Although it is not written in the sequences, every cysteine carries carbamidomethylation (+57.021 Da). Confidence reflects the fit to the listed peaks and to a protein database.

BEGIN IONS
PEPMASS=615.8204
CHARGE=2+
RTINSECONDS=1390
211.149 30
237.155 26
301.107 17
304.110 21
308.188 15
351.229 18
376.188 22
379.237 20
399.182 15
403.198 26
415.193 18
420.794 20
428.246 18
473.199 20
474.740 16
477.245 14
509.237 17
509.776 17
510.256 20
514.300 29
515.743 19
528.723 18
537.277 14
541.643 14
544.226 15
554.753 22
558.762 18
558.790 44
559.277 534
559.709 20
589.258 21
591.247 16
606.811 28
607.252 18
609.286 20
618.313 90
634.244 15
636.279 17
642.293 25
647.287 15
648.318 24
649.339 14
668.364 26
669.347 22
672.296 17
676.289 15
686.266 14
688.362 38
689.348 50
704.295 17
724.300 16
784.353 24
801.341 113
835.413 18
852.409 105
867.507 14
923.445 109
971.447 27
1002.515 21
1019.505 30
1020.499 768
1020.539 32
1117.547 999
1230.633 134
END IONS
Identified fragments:
618.313  y6
689.348  y7 +A
852.409  y8 +Y
923.445  y9 +A
1020.499  y10 +P
1117.547  y11 +P
559.277  y11^2
379.237  b4
606.811  parent-H2O^2
1230.633  parent
403.198  int(PAYA)
Top hit: LPPAYAGDQ(+0.98)VAK
Estimated confidence: good, 85%
Chemical formula: C56H87N13O18 | Calculated monoisotopic mass: 1229.6292 Da | Error: -2.4 ppm | Matched intensity: 71% | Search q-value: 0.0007 | Protein: TonB-dependent receptor (CCNA_03023, A0A0H3CAJ6) | Organism: Caulobacter vibrioides | Residues the ladder does not order: G7-K12

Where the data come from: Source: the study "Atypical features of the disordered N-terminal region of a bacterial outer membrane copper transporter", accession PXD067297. The specimen is from Caulobacter vibrioides NA1000. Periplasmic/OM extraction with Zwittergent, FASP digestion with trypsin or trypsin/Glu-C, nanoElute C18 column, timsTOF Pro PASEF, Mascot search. Sample details: strain: NA1000; medium: PYE. Protease used: trypsin. Acquisition instrument: timsTOF Pro.